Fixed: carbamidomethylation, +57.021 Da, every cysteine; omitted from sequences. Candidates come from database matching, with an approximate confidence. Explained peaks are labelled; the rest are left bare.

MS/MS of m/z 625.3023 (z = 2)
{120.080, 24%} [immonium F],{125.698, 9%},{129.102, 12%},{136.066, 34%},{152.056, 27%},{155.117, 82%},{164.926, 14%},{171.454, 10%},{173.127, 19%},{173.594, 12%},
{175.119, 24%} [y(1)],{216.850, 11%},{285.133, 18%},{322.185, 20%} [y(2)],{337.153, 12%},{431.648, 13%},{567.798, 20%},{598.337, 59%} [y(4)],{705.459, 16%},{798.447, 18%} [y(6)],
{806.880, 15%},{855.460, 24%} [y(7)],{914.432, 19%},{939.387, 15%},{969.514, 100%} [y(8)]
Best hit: S(+79.97)INGSLYIFR [0.99]
Elemental formula: C54H85N14O18P
Explained intensity: 43%
Backbone bonds with an ion: 6 of 9
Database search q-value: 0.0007
Protein: Phosphatidylinositol 3,4,5-trisphosphate-dependent Rac exchanger 1 protein (PREX1, Q8TCU6)
Position in protein: 319-328
Organism: Homo sapiens

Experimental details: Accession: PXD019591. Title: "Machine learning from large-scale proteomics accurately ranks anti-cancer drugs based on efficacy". Source species: Homo sapiens. The sample: material: cancer cell line. Protein cleavage by trypsin. The spectra were recorded on Q Exactive Plus.